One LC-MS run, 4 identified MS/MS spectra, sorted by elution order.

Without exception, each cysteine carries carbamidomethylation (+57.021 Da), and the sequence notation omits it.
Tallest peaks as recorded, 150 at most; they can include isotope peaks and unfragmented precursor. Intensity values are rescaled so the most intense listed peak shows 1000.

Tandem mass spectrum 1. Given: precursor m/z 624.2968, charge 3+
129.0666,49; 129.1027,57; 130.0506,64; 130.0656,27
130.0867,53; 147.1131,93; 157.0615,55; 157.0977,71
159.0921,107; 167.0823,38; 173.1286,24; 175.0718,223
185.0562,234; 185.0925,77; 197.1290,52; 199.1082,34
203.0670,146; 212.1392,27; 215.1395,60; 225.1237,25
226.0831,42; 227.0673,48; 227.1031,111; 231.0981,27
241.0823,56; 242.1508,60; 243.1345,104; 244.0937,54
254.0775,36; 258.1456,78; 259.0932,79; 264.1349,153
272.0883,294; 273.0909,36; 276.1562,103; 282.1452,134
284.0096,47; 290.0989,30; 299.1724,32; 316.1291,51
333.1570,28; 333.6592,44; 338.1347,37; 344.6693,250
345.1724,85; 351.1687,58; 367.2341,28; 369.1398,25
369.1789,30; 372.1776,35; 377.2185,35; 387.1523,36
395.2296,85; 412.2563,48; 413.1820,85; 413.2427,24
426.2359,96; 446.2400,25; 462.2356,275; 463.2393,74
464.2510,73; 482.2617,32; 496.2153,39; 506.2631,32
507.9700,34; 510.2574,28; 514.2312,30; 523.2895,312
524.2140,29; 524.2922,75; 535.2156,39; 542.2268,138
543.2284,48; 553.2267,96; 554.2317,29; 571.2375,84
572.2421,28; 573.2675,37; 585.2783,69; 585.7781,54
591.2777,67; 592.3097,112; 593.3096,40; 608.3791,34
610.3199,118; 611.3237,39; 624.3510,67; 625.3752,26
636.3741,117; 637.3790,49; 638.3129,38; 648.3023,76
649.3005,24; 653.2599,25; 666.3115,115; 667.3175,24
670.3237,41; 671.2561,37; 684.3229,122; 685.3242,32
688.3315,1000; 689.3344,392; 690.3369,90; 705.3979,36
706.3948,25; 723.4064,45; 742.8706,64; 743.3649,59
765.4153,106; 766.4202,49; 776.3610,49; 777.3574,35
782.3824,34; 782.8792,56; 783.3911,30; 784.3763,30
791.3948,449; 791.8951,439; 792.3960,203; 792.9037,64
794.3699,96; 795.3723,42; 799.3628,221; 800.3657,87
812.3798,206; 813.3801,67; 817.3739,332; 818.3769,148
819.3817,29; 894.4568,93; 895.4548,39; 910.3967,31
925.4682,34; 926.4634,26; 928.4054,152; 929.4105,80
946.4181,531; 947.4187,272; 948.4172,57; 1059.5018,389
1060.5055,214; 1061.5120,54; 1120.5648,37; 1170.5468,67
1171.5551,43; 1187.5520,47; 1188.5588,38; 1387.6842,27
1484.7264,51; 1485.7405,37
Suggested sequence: DSSPPSLQIEEPEWEK, probability 0.99
PTMs: none | Elemental formula: C82H123N19O31 | Explained intensity: 81% | From protein: Protein FAM234B (FAM234B, A2RU67) | Measured neutral mass: 1869.869 Da | Order not fixed by the main ion series: D1-S2
What each peak is:
y1-H2O: 129.10
y1-NH3: 130.09
y1: 147.11
int SP-CO: 157.10
imm(W): 159.09
int SP-H2O: 167.08
a2: 175.07
b2-H2O: 185.06
int SP: 185.09
int EP-CO: 199.11
b2: 203.07
int IE-CO: 215.14
int IE-H2O: 225.12
int EP: 227.10
int EE-CO: 231.10
int EE-H2O: 241.08
int LQ: 242.15
int IE: 243.13
y2-H2O: 258.15
int EE: 259.09
int SPP-H2O: 264.13
b3-H2O: 272.09
b3-H2O 13C: 273.09
y2: 276.16
int SPP: 282.15
b3: 290.10
int EW: 316.13
y5^2: 344.67
y5^2 13C: 345.17
b4-H2O: 369.14
int SSPP: 369.18
int IEE: 372.18
b4: 387.15
int PPSL: 395.23
int PEW: 413.18
int PSLQ: 426.24
y3: 462.24
y3 13C: 463.24
int PPSLQ: 523.29
int PPSLQ 13C: 524.29
int EPEW: 542.23
int EPEW 13C: 543.23
b6-H2O: 553.23
b6-H2O 13C: 554.23
b6: 571.24
b6 13C: 572.24
y4-H2O: 573.27
y9-H2O^2: 585.28
y9-H2O^2 13C: 585.78
y4: 591.28
int PPSLQI: 636.37
int PPSLQI 13C: 637.38
b7-H2O: 666.31
b7-H2O 13C: 667.32
y5-H2O: 670.32
b7: 684.32
b7 13C: 685.32
y5: 688.33
y5 13C: 689.33
y5 13C2: 690.34
y12^2: 742.87
y13-H2O^2: 782.38
y13-NH3^2: 782.88
y13^2: 791.39
y13^2 13C: 791.90
y13^2 13C2: 792.40
y13^2 13C3: 792.90
b8-H2O: 794.37
b8-H2O 13C: 795.37
y6-H2O: 799.36
y6-H2O 13C: 800.37
b8: 812.38
b8 13C: 813.38
y6: 817.37
y6 13C: 818.38
y6 13C2: 819.38
b9: 925.47
b9 13C: 926.46
y7-H2O: 928.41
y7-H2O 13C: 929.41
y7: 946.42
y7 13C: 947.42
y7 13C2: 948.42
y8: 1059.50
y8 13C: 1060.51
y8 13C2: 1061.51
y9: 1187.55
y9 13C: 1188.56
y11: 1387.68
y12: 1484.73
y12 13C: 1485.74

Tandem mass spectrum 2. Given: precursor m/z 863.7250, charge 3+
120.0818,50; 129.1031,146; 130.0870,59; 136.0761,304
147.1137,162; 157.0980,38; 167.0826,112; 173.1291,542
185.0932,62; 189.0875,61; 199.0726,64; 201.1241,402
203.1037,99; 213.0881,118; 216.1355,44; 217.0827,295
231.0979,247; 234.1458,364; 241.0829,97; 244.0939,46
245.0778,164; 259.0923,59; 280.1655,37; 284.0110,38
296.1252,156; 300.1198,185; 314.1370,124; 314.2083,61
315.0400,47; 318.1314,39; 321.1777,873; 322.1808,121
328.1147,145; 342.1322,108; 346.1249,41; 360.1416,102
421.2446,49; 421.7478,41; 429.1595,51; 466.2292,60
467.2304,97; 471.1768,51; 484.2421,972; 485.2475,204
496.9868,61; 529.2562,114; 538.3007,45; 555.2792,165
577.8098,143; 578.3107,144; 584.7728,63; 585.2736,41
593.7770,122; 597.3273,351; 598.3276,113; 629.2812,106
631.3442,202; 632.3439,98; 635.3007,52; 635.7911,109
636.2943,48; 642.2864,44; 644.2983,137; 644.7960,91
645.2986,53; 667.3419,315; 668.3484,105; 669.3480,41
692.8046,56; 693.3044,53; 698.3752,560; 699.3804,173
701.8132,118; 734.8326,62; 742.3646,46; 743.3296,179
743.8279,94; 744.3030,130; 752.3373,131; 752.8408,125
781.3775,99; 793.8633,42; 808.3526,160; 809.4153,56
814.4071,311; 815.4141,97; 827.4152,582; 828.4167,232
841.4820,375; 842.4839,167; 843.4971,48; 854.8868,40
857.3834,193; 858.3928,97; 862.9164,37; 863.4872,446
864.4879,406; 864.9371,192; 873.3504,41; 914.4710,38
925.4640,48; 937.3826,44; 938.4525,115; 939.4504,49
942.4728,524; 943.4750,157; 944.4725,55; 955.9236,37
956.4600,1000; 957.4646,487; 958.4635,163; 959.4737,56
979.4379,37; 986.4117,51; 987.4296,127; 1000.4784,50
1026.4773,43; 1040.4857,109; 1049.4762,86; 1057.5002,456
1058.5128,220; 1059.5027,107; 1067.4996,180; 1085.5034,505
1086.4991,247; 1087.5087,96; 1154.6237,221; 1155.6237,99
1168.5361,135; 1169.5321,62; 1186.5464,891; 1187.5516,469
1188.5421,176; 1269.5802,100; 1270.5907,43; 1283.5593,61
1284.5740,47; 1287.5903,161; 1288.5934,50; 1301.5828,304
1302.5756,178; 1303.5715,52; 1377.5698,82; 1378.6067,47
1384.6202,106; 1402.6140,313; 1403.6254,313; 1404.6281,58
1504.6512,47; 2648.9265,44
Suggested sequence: SLLSHEFQDETDTEEETLYSSK with an M+1 precursor, probability 0.90
PTMs: none | Elemental formula: C110H166N26O46 | Explained intensity: 77% | From protein: Carboxypeptidase D (CPD, O75976) | Measured neutral mass: 2588.153 Da (M+1 peak) | Order not fixed by the main ion series: S1-L2, S4-H5
What each peak is:
imm(F): 120.08
y1-H2O: 129.10
y1-NH3: 130.09
imm(Y): 136.08
y1: 147.11
a2: 173.13
int TD-CO: 189.09
int TD-H2O: 199.07
b2: 201.12
int ET-CO: 203.10
int ET-H2O: 213.09
y2-H2O: 216.14
int TD: 217.08
int ET: 231.10
y2: 234.15
int EE-H2O: 241.08
int QD: 244.09
int DE: 245.08
int EE: 259.09
int TDT-H2O: 300.12
b3: 314.21
int TDT: 318.13
y3: 321.18
y3 13C: 322.18
int DET-H2O: 328.11
int TEE-H2O: 342.13
int DET: 346.12
int TEE: 360.14
y4-H2O: 466.23
int LSHE: 467.23
y4: 484.24
y4 13C: 485.25
b9^2: 529.26
b5: 538.30
b10-H2O^2: 584.77
b10-H2O^2 13C: 585.27
b10^2: 593.78
y5: 597.33
y5 13C: 598.33
b11-NH3^2: 635.79
b11-NH3^2 13C: 636.29
y11-H2O^2: 642.29
b11^2: 644.30
b11^2 13C: 644.80
b11^2 13C2: 645.30
b6: 667.34
b6 13C: 668.35
b6 13C2: 669.35
b12-H2O^2: 692.80
b12-H2O^2 13C: 693.30
y6: 698.38
y6 13C: 699.38
b12^2: 701.81
b13-H2O^2: 743.33
b13-H2O^2 13C: 743.83
b13^2: 752.34
b13^2 13C: 752.84
b14-NH3^2: 808.35
b7: 814.41
b7 13C: 815.41
y7: 827.42
y7 13C: 828.42
precursor-H2O^3: 857.38
a8: 914.47
b16-NH3^2: 937.38
y8-H2O: 938.45
y8-H2O 13C: 939.45
b8: 942.47
b8 13C: 943.48
b8 13C2: 944.47
y8: 956.46
y8 13C: 957.46
y8 13C2: 958.46
y8 13C3: 959.47
b9: 1057.50
b9 13C: 1058.51
y9-H2O: 1067.50
y9: 1085.50
y9 13C: 1086.50
y9 13C2: 1087.51
b10-H2O: 1168.54
b10-H2O 13C: 1169.53
b10: 1186.55
b10 13C: 1187.55
b11-H2O: 1269.58
b11-H2O 13C: 1270.59
y11-H2O: 1283.56
b11: 1287.59
b11 13C: 1288.59
y11: 1301.58
y11 13C: 1302.58
y11 13C2: 1303.57
b12: 1402.61
b12 13C: 1403.63
b12 13C2: 1404.63

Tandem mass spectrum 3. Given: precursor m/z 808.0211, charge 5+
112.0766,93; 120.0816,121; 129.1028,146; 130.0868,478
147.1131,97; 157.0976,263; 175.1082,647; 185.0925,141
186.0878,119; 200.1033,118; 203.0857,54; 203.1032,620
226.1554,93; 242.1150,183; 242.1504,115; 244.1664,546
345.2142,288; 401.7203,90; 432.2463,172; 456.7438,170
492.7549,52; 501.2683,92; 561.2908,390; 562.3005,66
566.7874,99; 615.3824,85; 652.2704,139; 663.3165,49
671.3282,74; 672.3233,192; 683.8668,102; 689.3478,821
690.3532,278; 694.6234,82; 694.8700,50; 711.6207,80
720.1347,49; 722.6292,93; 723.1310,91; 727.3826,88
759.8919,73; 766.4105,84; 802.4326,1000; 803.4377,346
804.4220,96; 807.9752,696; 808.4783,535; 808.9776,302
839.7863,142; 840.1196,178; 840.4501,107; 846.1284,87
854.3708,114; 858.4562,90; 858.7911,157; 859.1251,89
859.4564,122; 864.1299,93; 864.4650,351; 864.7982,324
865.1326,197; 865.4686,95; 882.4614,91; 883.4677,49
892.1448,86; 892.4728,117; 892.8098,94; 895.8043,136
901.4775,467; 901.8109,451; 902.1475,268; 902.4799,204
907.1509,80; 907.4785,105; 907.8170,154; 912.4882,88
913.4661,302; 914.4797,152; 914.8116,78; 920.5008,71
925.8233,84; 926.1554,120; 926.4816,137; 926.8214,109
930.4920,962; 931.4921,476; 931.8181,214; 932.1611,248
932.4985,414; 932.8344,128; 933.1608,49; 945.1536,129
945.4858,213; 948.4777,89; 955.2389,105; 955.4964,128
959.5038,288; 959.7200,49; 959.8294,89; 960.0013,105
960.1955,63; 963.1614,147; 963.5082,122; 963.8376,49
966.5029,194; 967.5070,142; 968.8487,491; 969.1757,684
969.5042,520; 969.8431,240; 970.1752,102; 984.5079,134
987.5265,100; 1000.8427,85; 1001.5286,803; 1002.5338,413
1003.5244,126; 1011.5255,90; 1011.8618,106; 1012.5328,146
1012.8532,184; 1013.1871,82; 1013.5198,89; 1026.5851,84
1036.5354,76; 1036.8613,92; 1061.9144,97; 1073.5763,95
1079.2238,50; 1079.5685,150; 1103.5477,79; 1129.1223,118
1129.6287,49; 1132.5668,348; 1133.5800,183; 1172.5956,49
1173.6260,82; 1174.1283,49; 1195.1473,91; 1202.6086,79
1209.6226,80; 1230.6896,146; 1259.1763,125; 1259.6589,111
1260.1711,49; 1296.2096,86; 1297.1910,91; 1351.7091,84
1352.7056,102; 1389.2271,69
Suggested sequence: TTGPSSEGHPAALVVSKLSLRWALMEGQMAQLQESTPK, probability 0.90
PTMs: none | Elemental formula: C175H287N49O56S2 | Explained intensity: 54% | From protein: Protein FAM234B (FAM234B, A2RU67) | Measured neutral mass: 4035.069 Da | Order not fixed by the main ion series: P4-H9, P10-A23, L24-M25, G27-Q28
What each peak is:
y1-H2O: 129.10
y1-NH3: 130.09
y1: 147.11
a2: 175.11
b2-H2O: 185.09
int GQ: 186.09
int AQ: 200.10
int MA: 203.09
b2: 203.10
y2-H2O: 226.16
b3-H2O: 242.12
int QL: 242.15
y2: 244.17
y3: 345.21
y7^2: 401.72
y4: 432.25
y8-H2O^2: 456.74
y9-NH3^2: 492.75
y9^2: 501.27
y5: 561.29
y10^2: 566.79
y6-NH3: 672.32
y6: 689.35
y6 13C: 690.35
y7: 802.43
y7 13C: 803.44
precursor-H2O^5: 804.42
b9: 854.37
b18-NH3^2: 858.46
b25^3: 864.13
b19-H2O^2: 901.48
b26^3: 907.15
b26^3 13C: 907.48
b26^3 13C2: 907.82
y8-H2O: 912.49
y8-NH3: 913.47
y8: 930.49
y8 13C: 931.49
y8 13C2: 932.50
b28^3: 968.85
b28^3 13C: 969.18
b28^3 13C2: 969.50
b28^3 13C3: 969.84
y9-NH3: 984.51
y9: 1001.53
y9 13C: 1002.53
y10: 1132.57
y10 13C: 1133.58
b23^2: 1173.63
b23^2 13C: 1174.13
y35^3: 1259.66
b26-NH3^2: 1351.71

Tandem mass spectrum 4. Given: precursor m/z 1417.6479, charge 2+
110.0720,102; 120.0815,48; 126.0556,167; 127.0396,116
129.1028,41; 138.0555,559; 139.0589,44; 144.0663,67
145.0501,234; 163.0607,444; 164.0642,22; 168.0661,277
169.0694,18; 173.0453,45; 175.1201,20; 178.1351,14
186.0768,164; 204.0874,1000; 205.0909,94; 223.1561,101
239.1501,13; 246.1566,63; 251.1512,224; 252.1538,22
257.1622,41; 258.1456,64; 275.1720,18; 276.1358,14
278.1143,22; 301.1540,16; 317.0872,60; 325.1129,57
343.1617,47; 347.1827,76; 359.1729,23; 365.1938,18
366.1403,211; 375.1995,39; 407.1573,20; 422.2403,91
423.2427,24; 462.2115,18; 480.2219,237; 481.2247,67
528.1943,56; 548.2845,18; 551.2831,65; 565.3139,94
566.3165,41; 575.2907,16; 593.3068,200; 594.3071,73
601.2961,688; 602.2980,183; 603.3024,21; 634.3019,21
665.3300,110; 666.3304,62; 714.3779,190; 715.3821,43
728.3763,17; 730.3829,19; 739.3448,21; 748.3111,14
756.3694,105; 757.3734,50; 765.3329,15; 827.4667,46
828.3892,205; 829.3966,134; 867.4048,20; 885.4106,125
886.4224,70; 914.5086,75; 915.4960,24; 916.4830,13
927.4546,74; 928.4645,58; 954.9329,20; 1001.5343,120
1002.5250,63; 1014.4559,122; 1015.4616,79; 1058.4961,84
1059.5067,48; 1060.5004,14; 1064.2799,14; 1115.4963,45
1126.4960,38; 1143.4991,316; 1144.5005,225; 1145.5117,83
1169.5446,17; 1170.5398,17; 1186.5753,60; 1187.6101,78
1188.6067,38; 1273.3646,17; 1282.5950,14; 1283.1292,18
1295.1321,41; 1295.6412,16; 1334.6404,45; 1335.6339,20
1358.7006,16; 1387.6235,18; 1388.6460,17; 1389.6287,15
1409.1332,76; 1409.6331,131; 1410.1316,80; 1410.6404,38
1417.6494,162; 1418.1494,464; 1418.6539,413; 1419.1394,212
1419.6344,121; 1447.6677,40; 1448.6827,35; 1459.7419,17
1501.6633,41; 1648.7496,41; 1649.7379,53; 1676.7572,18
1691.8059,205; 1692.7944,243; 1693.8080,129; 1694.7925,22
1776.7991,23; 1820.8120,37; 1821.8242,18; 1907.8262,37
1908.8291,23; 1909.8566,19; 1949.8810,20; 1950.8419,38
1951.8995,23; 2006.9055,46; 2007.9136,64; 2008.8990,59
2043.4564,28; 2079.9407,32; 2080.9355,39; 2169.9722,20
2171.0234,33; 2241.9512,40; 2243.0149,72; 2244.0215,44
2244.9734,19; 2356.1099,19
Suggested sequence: HLNDIYEEEPFNFQMVYNEFQK, probability 0.99
PTMs: none | Elemental formula: C130H180N30O40S | Explained intensity: 45% | From protein: Origin recognition complex subunit 4 (ORC4, O43929) | Measured neutral mass: 2833.281 Da | Order not fixed by the main ion series: H1-L2, P10-F11, Q21-K22
What each peak is:
imm(H): 110.07
imm(F): 120.08
y1-H2O: 129.10
a2: 223.16
b2: 251.15
b2 13C: 252.15
y2-H2O: 257.16
y2-NH3: 258.15
y2: 275.17
int LND: 343.16
b3-H2O: 347.18
int PFN: 359.17
b3: 365.19
int YNE: 407.16
y3: 422.24
y3 13C: 423.24
b4-H2O: 462.21
b4: 480.22
b4 13C: 481.22
y4: 551.28
a5: 565.31
a5 13C: 566.32
b5-H2O: 575.29
b5: 593.31
b5 13C: 594.31
int PFNFQ: 634.30
y5: 665.33
y5 13C: 666.33
a6: 728.38
b6-NH3: 739.34
b6: 756.37
b6 13C: 757.37
y6: 828.39
y6 13C: 829.40
b7-H2O: 867.40
b7: 885.41
y7: 927.45
y7 13C: 928.46
b8: 1014.46
b8 13C: 1015.46
y8: 1058.50
y8 13C: 1059.51
a9: 1115.50
b9: 1143.50
b9 13C: 1144.50
b9 13C2: 1145.51
y9-NH3: 1169.54
y9-NH3 13C: 1170.54
y9: 1186.58
b11: 1387.62
precursor-NH3^2: 1409.13
precursor-NH3^2 13C: 1409.63
precursor-NH3^2 13C2: 1410.13
precursor-NH3^2 13C3: 1410.64
precursor^2: 1417.65
precursor^2 13C: 1418.15
precursor^2 13C2: 1418.65
y11: 1447.67
y11 13C: 1448.68
b12: 1501.66
b13: 1648.75
y13: 1691.81
b14: 1776.80
y14: 1820.81
y14 13C: 1821.82
b15: 1907.83
b15 13C: 1908.83
y15: 1949.88
b16: 2006.91
b16 13C: 2007.91
b17: 2169.97

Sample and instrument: Source species: Homo sapiens. The protease used was trypsin. Frag. method: HCD.